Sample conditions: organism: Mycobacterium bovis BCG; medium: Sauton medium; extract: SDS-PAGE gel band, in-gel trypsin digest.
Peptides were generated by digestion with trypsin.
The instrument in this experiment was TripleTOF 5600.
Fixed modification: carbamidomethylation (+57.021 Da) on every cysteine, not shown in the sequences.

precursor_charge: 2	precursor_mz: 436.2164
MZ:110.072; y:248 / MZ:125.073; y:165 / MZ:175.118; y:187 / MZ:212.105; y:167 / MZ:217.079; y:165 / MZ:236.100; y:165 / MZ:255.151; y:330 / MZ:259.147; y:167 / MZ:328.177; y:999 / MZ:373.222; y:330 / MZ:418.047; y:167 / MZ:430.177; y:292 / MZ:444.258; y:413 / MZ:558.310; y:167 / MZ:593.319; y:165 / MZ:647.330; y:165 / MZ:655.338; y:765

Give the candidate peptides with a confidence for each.
TDPNATPR
Reliability: firm

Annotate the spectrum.
175.118 y1, 212.105 PN internal, 217.079 b2, 255.151 y2-17, 328.177 y6^2+, 373.222 y3, 444.258 y4, 558.310 y5, 655.338 y6

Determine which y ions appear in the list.
y1, y3, y4, y5 and y6.